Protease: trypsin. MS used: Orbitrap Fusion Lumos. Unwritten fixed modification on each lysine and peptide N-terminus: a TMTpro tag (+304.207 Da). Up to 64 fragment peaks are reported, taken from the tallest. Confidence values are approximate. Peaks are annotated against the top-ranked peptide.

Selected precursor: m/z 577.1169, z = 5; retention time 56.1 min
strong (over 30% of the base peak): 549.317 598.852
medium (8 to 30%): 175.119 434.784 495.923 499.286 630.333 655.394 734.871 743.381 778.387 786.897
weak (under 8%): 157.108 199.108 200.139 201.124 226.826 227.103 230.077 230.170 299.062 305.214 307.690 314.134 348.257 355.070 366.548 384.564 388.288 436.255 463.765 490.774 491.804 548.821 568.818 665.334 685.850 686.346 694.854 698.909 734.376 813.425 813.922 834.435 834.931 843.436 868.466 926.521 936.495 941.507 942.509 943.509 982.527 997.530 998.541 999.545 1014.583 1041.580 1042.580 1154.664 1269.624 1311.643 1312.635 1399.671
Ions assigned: y1 +R = 175.119, y8^2 = 499.286, y10^2 +FD = 630.333, y11^2 +E = 694.854, y12^2 +P = 743.381, y12^3 = 495.923, y13^2 +S = 786.897, y14^2 +I = 843.436, b1 +M = 436.255, b2^2 +K = 434.784, b3^2 +N = 491.804, b4^2 +D = 549.317, b5^2 +V = 598.852, b6^2 +I = 655.394, b7^2 +S = 698.909, b16^3 = 813.425, y1-18 = 157.108, y8-17^2 = 490.774, y11-18^2 = 685.850, y11-17^2 = 686.346, y12-18^2 = 734.376, y12-17^2 = 734.871, y13-17^2 = 778.387, y14-18^2 = 834.435, y14-17^2 = 834.931, int(PE-28) = 199.108, int(IS) = 201.124, int(PE) = 227.103, int(ND) = 230.077, int(SPE) = 314.134, intact tag = 305.214
Top hit: MKNDVISPEFDENGRPLRR, almost certain
Mods: only the fixed ones; Formula: C112[13C]14H207N33[15N]4O37S; Bond coverage: 12 of 18; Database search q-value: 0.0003